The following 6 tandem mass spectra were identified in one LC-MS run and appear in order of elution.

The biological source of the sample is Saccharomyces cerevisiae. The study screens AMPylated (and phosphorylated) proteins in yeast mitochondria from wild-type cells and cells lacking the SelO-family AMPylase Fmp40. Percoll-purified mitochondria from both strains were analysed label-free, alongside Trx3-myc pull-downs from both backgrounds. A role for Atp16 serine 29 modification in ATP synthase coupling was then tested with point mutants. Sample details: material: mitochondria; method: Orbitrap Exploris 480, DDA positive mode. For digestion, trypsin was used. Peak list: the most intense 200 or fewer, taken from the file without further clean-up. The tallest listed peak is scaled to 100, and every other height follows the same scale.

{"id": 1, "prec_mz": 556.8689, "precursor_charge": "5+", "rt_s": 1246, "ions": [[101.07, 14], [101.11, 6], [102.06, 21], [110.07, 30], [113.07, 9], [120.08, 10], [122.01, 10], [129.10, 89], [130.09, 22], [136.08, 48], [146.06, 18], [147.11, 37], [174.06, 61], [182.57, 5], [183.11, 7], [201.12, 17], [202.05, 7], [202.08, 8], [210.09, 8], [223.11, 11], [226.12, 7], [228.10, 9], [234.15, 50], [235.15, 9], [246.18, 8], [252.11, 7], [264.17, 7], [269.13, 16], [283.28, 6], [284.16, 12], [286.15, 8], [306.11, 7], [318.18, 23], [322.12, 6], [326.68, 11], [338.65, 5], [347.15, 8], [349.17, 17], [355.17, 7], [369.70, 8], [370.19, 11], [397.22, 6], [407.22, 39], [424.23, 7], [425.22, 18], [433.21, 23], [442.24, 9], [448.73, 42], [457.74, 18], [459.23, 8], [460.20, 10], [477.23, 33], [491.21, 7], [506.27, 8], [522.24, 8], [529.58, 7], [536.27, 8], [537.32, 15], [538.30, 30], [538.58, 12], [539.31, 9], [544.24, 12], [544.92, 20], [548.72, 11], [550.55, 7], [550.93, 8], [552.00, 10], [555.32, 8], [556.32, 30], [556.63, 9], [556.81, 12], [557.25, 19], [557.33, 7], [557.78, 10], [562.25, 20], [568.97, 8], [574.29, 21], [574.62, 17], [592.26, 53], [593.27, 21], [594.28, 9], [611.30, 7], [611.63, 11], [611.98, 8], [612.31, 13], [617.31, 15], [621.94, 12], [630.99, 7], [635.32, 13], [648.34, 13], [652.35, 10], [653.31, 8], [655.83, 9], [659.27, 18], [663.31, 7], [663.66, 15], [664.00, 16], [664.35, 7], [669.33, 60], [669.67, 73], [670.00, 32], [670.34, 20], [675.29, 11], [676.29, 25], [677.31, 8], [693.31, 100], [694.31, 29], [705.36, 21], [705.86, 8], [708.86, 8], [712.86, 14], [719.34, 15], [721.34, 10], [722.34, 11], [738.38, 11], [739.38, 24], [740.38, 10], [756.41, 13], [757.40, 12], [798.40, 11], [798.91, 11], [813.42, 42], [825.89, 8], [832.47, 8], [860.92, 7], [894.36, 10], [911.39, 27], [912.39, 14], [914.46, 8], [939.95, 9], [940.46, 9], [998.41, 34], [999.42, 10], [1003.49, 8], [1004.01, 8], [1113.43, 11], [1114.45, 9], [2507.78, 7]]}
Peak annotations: {"147.11": "y1 +K", "318.18": "y3 +GN", "433.21": "y4 +D", "562.25": "y5 +E", "676.29": "y6 +N", "338.65": "y6 2+", "757.40": "y14 2+", "663.66": "y18 3+", "705.36": "b6", "522.24": "b9 2+ +SHN", "860.92": "b15 2+", "574.29": "b15 3+", "611.98": "b16 3+ +I", "630.99": "b17 3+ +G", "1003.49": "b18 2+ +D", "669.33": "b18 3+", "129.10": "y1-H2O", "130.09": "y1-NH3", "544.24": "y5-H2O", "659.27": "y6-NH3", "101.11": "a1", "102.06": "Imm-E", "110.07": "Imm-H", "120.08": "Imm-F", "574.62": "b15 3+ isotope", "612.31": "b16 3+ isotope", "664.00": "y18 3+ isotope", "669.67": "b18 3+ isotope", "670.00": "b18 3+ 2nd isotope"}
Best match: KFNSIDSHNHSKPLDIGDVNEDGNK
Match confidence: 90%
PTMs: none
Mass error: -2.9 ppm
Cleavages seen: 13 of 24
Observed mass: 2779.308 Da
Order taken from the database: K1-D6, H8-N9, H10-S11, K12-D15, G23-N24

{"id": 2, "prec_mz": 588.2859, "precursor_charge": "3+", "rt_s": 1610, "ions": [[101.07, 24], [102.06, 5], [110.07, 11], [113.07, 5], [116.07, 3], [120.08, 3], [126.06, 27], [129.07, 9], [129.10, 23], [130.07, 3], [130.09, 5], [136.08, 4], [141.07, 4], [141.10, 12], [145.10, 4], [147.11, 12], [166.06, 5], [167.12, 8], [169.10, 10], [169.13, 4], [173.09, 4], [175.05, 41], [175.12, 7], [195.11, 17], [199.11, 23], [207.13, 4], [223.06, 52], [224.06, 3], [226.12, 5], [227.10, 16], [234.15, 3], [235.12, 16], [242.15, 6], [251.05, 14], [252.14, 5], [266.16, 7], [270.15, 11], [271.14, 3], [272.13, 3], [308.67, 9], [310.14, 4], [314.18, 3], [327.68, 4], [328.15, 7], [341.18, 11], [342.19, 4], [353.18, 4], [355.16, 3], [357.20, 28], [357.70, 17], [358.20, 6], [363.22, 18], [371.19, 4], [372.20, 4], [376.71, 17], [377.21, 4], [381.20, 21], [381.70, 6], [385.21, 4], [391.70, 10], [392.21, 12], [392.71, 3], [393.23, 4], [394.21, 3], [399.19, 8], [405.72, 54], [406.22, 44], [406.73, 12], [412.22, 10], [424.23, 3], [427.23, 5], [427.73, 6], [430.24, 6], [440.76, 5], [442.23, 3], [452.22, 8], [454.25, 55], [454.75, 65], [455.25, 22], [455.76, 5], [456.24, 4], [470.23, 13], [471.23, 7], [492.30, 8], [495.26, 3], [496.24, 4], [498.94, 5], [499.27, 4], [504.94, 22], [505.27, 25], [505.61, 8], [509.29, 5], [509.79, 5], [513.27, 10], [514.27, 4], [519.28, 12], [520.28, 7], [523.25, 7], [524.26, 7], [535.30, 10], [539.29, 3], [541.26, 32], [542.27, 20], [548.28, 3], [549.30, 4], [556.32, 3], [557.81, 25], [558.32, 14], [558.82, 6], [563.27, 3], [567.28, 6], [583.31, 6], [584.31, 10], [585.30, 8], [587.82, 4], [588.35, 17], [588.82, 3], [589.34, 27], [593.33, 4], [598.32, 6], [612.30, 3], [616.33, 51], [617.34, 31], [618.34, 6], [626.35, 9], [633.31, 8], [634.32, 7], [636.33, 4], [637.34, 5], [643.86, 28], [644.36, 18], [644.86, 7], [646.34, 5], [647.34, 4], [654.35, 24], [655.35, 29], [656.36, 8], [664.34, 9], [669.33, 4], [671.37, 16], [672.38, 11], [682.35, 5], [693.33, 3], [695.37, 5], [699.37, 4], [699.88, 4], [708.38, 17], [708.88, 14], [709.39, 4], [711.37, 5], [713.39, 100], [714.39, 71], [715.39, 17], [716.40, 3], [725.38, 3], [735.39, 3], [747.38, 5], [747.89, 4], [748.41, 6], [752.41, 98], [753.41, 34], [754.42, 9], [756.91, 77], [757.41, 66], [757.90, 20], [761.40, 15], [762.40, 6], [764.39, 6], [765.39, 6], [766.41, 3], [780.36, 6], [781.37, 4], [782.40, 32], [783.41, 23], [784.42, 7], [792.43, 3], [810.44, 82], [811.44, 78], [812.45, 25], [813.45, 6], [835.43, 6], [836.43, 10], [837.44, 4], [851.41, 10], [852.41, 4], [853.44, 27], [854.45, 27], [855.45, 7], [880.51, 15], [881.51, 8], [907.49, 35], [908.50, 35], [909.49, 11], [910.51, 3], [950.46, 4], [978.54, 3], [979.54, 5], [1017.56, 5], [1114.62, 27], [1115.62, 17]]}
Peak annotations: {"175.12": "y1 +R", "393.23": "y3 +AF", "492.30": "y4 +V", "655.35": "y5 +Y", "752.41": "y6 +P", "376.71": "y6 2+", "880.51": "y7 +K", "440.76": "y7 2+", "1017.56": "y8 +H", "509.29": "y8 2+", "1114.62": "y9 +P", "557.81": "y9 2+", "593.33": "y10 2+ +A", "643.86": "y11 2+ +T", "708.38": "y12 2+ +E", "756.91": "y13 2+ +P", "504.94": "y13 3+", "251.05": "b2 +TC[Methylthio]", "735.39": "y6-NH3", "549.30": "y9-NH3 2+", "699.37": "y12-H2O 2+", "747.89": "y13-H2O 2+", "223.06": "a2", "252.14": "TAP-H2O internal", "270.15": "TAP internal", "310.14": "PET-H2O internal", "328.15": "PET internal", "363.22": "PHK internal", "399.19": "PETA internal", "496.24": "PETAP internal", "633.31": "PETAPH internal", "102.06": "Imm-E", "110.07": "Imm-H", "120.08": "Imm-F", "136.08": "Imm-Y", "224.06": "a2 isotope", "377.21": "y6 2+ isotope", "505.27": "y13 3+ isotope", "505.61": "y13 3+ 2nd isotope", "509.79": "y8 2+ isotope", "558.32": "y9 2+ isotope", "558.82": "y9 2+ 2nd isotope", "644.36": "y11 2+ isotope", "644.86": "y11 2+ 2nd isotope", "656.36": "y5 isotope", "699.88": "y12-H2O 2+ isotope", "708.88": "y12 2+ isotope", "709.39": "y12 2+ 2nd isotope", "753.41": "y6 isotope", "754.42": "y6 2nd isotope", "757.41": "y13 2+ isotope", "757.90": "y13 2+ 2nd isotope", "881.51": "y7 isotope", "1115.62": "y9 isotope"}
Best match: TC[Methylthio]PETAPHKPYVAFR
Match confidence: 99%
PTMs: methylthio (MMTS) blocking on C2
Mass error: +1.6 ppm
Cleavages seen: 12 of 14
Observed mass: 1761.836 Da
Order taken from the database: T1-C2, A13-F14

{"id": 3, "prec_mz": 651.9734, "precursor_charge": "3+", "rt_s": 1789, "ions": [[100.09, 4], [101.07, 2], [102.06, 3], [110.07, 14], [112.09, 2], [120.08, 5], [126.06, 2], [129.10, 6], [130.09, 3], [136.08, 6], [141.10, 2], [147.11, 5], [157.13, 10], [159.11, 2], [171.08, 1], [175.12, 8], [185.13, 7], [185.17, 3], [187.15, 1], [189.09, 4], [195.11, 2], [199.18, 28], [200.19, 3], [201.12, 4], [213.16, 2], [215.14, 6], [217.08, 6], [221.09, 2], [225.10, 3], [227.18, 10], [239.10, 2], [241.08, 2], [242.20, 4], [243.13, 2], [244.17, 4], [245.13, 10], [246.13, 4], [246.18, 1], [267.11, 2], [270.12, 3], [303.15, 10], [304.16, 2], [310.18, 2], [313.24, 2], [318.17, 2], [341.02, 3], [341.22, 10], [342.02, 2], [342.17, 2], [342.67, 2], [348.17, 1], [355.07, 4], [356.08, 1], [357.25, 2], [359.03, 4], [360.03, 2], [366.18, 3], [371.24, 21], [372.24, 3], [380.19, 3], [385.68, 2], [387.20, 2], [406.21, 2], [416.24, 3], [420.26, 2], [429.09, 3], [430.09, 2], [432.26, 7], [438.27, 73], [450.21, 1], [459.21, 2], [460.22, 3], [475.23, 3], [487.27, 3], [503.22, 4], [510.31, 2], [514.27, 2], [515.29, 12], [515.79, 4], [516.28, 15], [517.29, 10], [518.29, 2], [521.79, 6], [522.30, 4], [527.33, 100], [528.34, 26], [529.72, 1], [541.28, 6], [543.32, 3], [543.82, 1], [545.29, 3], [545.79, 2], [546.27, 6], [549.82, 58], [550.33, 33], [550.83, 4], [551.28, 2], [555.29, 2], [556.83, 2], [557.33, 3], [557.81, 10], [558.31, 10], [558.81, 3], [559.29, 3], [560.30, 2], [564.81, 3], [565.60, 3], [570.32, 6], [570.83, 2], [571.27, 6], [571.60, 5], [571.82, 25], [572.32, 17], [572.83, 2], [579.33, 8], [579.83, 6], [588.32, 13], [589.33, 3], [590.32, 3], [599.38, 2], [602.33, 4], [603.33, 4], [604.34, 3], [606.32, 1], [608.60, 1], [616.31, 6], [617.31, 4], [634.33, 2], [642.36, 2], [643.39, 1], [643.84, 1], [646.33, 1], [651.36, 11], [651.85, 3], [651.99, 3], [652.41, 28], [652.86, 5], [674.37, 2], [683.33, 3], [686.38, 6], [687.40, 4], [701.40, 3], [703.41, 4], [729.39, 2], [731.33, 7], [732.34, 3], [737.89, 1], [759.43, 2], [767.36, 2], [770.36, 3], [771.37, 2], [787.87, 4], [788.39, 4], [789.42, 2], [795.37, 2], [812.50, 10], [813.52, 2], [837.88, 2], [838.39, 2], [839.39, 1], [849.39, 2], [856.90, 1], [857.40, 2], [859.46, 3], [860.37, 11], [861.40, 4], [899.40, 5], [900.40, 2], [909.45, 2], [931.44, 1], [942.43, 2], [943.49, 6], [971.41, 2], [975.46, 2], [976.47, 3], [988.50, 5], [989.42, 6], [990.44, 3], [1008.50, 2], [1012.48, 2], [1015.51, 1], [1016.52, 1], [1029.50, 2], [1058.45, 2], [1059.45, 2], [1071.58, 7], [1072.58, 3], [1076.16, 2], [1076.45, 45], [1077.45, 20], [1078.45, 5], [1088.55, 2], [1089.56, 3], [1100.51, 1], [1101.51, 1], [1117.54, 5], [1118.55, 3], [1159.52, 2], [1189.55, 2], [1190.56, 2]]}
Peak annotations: {"175.12": "y1 +R", "475.23": "y4 +GNE", "546.27": "y5 +A", "683.33": "y6 +H", "342.17": "y6 2+", "770.36": "y7 +S", "385.68": "y7 2+", "899.40": "y8 +E", "450.21": "y8 2+", "1012.48": "y9 +L", "787.87": "y14 2+", "243.13": "b2 +LE", "380.19": "b3 +H", "795.37": "b7", "942.43": "b8 +F", "571.27": "y10-H2O 2+", "215.14": "a2", "101.07": "Imm-Q", "102.06": "Imm-E", "110.07": "Imm-H", "112.09": "Imm-R-NH3", "120.08": "Imm-F", "342.67": "y6 2+ isotope", "900.40": "y8 isotope"}
Best match: LEHSAEQFLESHAGNER
Match confidence: 90%
PTMs: none
Mass error: +0.4 ppm
Cleavages seen: 10 of 16
Observed mass: 1952.898 Da
Order taken from the database: L1-E2, S4-Q7, G14-E16

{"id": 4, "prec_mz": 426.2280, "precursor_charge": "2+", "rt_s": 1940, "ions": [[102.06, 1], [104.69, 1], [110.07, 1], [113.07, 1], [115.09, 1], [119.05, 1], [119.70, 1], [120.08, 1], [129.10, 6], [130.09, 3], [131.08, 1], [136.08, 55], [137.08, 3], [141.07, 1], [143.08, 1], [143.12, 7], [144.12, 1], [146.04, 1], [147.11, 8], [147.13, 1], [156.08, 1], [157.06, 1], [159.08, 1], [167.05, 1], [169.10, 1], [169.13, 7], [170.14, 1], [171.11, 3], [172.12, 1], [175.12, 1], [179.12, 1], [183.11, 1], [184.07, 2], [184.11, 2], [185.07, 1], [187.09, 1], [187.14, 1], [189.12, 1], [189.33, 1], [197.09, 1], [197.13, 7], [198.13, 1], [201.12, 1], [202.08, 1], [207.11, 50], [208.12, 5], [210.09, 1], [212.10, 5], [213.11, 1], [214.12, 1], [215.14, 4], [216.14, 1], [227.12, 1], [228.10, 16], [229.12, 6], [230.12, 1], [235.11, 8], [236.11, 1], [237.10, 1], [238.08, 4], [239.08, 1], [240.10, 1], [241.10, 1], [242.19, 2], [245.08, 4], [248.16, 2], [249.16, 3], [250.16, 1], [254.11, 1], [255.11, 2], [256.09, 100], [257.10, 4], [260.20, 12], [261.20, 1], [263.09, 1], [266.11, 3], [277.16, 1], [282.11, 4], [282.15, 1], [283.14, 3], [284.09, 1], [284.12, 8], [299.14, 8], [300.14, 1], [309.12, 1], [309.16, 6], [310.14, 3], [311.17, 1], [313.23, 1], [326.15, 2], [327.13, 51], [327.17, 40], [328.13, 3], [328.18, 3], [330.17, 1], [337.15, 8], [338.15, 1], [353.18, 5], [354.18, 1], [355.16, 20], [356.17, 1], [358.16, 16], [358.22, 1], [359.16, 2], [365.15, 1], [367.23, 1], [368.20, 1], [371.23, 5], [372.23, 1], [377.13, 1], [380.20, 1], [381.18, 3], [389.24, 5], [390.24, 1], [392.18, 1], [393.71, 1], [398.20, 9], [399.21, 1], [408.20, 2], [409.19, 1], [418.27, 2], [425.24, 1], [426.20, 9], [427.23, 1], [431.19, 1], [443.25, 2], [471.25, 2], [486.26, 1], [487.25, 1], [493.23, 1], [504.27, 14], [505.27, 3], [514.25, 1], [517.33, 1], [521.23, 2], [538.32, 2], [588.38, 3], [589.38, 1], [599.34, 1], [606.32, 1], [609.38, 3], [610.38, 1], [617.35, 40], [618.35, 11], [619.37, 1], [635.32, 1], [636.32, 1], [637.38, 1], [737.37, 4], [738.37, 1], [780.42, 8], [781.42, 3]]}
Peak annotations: {"147.11": "y1 +K", "260.20": "y2 +L", "389.24": "y3 +E", "504.27": "y4 +D", "617.35": "y5 +L", "780.42": "y6 +Y", "235.11": "b2 +AY", "129.10": "y1-H2O", "130.09": "y1-NH3", "242.19": "y2-H2O", "371.23": "y3-H2O", "487.25": "y4-NH3", "599.34": "y5-H2O", "207.11": "a2", "358.16": "LDE internal", "392.18": "YLD internal", "471.25": "LDEL internal", "521.23": "YLDE internal", "102.06": "Imm-E", "136.08": "Imm-Y", "137.08": "Imm-Y isotope", "208.12": "a2 isotope", "236.11": "b2 isotope", "261.20": "y2 isotope", "359.16": "LDE internal isotope", "372.23": "y3-H2O isotope", "390.24": "y3 isotope", "505.27": "y4 isotope", "618.35": "y5 isotope", "781.42": "y6 isotope"}
Best match: AYLDELK
Match confidence: 99%
PTMs: none
Mass error: -2.6 ppm
Cleavages seen: 6 of 6
Observed mass: 850.441 Da
Order taken from the database: none

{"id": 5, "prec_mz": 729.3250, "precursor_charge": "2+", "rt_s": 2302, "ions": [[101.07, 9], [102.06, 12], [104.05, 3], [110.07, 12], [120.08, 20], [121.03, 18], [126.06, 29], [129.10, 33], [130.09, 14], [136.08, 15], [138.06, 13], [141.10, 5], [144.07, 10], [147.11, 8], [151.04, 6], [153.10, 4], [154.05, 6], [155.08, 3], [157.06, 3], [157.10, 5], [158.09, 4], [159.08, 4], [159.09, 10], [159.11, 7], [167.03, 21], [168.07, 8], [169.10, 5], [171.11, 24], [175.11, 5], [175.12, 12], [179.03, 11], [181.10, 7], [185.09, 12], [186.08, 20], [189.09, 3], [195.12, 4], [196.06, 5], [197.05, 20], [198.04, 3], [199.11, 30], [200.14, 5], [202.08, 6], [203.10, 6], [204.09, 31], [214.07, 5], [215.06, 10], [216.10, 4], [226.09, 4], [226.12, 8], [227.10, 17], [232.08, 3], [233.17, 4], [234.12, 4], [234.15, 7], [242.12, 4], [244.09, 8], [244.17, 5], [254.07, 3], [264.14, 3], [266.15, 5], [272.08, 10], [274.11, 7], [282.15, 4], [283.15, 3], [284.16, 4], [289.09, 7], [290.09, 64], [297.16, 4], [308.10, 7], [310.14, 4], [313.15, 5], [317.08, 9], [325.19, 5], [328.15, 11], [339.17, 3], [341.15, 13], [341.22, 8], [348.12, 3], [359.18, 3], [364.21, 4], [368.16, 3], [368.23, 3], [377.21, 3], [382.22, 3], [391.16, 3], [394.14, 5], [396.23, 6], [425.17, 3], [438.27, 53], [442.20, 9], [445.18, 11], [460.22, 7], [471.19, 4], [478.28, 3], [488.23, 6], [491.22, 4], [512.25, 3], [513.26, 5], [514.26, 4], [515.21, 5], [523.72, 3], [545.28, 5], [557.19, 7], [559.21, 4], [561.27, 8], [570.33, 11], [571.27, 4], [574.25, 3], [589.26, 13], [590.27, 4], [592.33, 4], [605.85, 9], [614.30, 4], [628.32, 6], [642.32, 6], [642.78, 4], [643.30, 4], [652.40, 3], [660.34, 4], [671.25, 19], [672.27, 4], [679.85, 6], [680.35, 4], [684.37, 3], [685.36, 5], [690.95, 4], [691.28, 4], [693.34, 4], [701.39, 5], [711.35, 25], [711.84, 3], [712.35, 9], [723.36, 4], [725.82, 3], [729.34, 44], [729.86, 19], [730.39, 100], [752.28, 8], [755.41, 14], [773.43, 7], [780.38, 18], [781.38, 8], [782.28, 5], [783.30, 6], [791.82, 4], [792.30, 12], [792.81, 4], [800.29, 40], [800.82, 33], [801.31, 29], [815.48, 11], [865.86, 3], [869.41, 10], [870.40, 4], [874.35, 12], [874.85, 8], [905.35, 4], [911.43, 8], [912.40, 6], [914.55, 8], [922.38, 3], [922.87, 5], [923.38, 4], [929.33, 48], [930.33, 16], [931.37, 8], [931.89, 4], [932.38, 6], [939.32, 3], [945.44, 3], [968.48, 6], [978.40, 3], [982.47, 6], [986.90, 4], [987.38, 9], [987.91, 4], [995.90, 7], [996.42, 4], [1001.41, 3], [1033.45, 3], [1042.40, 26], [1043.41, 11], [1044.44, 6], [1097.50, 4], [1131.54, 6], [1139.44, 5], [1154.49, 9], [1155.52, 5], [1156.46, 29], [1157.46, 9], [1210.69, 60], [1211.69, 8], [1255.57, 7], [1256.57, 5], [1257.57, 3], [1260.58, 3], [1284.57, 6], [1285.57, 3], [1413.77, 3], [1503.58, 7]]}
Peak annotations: {"147.11": "y1 +K", "234.15": "y2 +S", "478.28": "y4 +MI", "592.33": "y5 +N", "723.36": "y6 +M", "780.38": "y7 +G", "911.43": "y8 +M", "982.47": "y9 +A", "1097.50": "y10 +D", "1154.49": "y11 +G", "1255.57": "y12 +T", "203.10": "b2 +TT", "129.10": "y1-H2O", "130.09": "y1-NH3", "185.09": "b2-H2O", "175.11": "a2", "104.05": "Imm-M", "781.38": "y7 isotope", "1256.57": "y12 isotope", "1257.57": "y12 2nd isotope"}
Best match: TTTGDAMGMNMISK
Match confidence: 90%
PTMs: none
Mass error: -0.4 ppm
Cleavages seen: 11 of 13
Observed mass: 1456.635 Da
Order taken from the database: M11-I12

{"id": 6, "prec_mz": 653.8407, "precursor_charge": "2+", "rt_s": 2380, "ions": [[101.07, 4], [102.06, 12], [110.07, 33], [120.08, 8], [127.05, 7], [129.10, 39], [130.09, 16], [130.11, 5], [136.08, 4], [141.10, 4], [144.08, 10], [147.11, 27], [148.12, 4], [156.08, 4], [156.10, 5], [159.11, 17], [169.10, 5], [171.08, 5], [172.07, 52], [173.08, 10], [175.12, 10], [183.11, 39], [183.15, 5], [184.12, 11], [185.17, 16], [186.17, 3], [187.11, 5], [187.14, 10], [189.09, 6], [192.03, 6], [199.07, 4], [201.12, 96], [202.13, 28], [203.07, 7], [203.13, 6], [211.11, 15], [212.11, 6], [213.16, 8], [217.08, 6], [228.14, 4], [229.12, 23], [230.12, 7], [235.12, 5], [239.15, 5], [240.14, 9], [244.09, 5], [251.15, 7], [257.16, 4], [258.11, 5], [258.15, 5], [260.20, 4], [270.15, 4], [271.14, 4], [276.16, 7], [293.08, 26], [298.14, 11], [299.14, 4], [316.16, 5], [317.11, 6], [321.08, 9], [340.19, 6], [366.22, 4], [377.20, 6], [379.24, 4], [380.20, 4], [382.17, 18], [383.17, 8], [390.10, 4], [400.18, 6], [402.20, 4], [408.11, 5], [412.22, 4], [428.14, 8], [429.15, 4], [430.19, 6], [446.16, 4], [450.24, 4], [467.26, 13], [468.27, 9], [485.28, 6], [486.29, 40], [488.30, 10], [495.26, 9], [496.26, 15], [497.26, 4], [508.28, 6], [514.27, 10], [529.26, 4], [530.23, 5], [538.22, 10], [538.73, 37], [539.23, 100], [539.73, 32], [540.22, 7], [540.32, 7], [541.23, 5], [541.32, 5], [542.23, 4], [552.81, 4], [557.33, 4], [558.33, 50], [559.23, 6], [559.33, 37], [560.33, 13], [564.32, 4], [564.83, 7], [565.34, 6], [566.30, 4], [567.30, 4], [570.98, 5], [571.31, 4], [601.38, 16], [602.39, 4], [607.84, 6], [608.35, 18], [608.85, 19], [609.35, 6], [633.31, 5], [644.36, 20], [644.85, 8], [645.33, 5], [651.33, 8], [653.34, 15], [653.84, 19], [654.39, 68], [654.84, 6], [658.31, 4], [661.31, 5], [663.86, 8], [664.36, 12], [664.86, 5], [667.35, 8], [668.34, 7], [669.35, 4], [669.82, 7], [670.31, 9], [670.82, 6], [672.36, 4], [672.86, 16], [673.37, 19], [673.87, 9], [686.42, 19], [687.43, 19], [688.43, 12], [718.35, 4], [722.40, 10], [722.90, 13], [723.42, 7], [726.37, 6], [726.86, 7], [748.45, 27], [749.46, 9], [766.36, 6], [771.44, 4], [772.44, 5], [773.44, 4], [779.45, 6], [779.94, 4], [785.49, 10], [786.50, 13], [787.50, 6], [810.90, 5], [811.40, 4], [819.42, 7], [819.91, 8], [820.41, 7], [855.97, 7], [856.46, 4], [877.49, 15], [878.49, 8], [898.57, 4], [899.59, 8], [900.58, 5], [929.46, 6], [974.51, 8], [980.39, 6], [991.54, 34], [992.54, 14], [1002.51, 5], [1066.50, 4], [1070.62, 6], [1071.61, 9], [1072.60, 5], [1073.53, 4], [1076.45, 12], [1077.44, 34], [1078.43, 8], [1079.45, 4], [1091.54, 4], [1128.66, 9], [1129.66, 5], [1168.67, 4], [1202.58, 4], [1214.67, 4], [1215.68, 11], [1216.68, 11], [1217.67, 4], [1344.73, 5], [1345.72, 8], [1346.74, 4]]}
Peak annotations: {"175.12": "y1 +R", "488.30": "y4 +ANK", "601.38": "y5 +L", "748.45": "y6 +F", "877.49": "y7 +E", "991.54": "y8 +N", "552.81": "y9 2+ +I", "203.07": "b2 +DS", "316.16": "b3 +I", "430.19": "b4 +N", "559.23": "b5 +E", "366.22": "y6-NH3 2+", "974.51": "y8-NH3", "298.14": "b3-H2O", "645.33": "parent-NH3 2+", "653.84": "parent 2+", "102.06": "Imm-E", "120.08": "Imm-F", "602.39": "y5 isotope", "749.46": "y6 isotope", "878.49": "y7 isotope", "992.54": "y8 isotope"}
Best match: DSINEFLANKR
Match confidence: 90%
PTMs: none
Mass error: -0.7 ppm
Cleavages seen: 7 of 10
Observed mass: 1305.667 Da
Order taken from the database: D1-S2, A8-K10